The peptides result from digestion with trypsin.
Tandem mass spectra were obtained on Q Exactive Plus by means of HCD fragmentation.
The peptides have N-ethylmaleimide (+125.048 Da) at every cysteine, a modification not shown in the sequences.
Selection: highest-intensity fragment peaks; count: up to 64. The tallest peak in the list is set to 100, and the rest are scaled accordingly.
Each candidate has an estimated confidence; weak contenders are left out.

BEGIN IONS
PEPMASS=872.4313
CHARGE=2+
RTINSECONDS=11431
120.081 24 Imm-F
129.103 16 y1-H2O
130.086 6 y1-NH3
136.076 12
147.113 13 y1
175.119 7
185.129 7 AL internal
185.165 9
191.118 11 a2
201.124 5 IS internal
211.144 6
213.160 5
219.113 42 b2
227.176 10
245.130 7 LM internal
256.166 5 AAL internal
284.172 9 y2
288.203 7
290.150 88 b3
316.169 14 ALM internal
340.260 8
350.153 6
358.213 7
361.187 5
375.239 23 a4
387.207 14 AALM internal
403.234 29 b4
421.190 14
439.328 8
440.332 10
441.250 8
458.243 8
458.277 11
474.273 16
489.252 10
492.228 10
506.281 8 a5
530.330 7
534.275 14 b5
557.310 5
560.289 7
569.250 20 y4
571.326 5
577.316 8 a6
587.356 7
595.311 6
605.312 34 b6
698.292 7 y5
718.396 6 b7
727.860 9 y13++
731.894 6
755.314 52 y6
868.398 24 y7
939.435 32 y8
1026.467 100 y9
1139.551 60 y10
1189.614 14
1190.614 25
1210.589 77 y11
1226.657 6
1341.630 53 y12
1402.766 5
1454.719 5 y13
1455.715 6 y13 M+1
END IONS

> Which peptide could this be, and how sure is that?
FAALMAISAIGEGCHK
Posterior probability: 0.99

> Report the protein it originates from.
FI07923p (Karybeta3, Q9VN44), residues 377 to 392.